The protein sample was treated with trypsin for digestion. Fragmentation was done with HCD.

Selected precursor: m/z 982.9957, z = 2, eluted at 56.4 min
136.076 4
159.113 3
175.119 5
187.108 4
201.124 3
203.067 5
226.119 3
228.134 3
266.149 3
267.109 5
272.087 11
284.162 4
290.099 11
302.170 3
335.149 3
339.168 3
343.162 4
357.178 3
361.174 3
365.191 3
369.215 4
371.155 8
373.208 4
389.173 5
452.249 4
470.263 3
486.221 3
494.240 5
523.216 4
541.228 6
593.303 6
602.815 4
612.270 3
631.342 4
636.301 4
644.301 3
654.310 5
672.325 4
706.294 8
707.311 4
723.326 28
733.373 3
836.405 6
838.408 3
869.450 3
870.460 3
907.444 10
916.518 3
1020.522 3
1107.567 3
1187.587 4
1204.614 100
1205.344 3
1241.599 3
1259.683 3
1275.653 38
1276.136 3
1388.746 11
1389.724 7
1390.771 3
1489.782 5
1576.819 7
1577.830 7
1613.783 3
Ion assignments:
- y1 +R, 175.119
- y2 +C(cam), 335.149
- y5 +PQY, 723.326
- y6 +L, 836.405
- y7 +A, 907.444
- y8 +L, 1020.522
- y9 +S, 1107.567
- y10 +P, 1204.614
- y10(2+), 602.815
- y11 +A, 1275.653
- y12 +L, 1388.746
- y13 +T, 1489.782
- y14 +S, 1576.819
- b2 +SD, 203.067
- b3 +S, 290.099
- b4 +V, 389.173
- y5-NH3, 706.294
- y10-NH3, 1187.587
- b3-H2O, 272.087
- b4-H2O, 371.155
- b7-H2O, 672.325
- b16-NH3, 1613.783
- a4, 361.174
- internal SV-CO, 159.113
- internal SV, 187.108
- internal SL, 201.124
- internal PQ, 226.119
- internal STL-H2O, 284.162
- internal STL, 302.170
- internal LAPS, 369.215
- internal STLA, 373.208
- imm. Y, 136.076
Best hit: SDSVSTLAPSLALPQYC(cam)R
Confidence in the match: secure, 99%
Calculated mass: 1963.9673 Da
Mass error: +4.8 ppm
Share of listed intensity explained: 73%
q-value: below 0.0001
Neutral mass: 1963.977 Da
Probably co-isolated: VQHEVIELTATIDQLQK [z=2] - b2 228.134, b3 365.191, b4 494.240, b5 593.303, y5 631.342, y8 916.518, y11 1259.683, b14 1577.830